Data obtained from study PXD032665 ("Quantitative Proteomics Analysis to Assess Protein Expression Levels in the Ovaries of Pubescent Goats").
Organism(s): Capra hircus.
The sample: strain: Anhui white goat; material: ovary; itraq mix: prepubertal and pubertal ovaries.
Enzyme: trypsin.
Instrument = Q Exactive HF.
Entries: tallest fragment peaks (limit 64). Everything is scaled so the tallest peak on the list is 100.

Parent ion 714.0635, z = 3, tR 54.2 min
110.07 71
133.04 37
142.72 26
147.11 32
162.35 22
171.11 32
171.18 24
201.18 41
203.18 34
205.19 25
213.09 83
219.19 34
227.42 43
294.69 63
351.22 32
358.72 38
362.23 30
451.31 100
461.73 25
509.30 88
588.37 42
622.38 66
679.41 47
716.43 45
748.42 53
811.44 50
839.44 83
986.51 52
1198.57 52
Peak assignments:
  110.07 immonium H
  133.04 immonium C(cam)
  171.11 int. LG
  213.09 int. PD
  294.69 y2(2+)
  358.72 y4(2+)
  362.23 b1
  451.31 y1
  509.30 b2
  588.37 y2
  622.38 b3
  679.41 b4
  716.43 y4
  811.44 a5
  839.44 b5
  986.51 b6
  1198.57 b8
Interpretation: [iTRAQ8plex]-GFLGC[Carbamidomethyl]FPDILGAHK[iTRAQ8plex] [near certain, 99%]
Chemical formula: C85[13C]14H154N24[15N]2O24S
Calculated mass: 2139.1760 Da
Precursor mass error: -3.4 ppm
Bonds covered: 10 of 13
Measured neutral mass: 2139.169 Da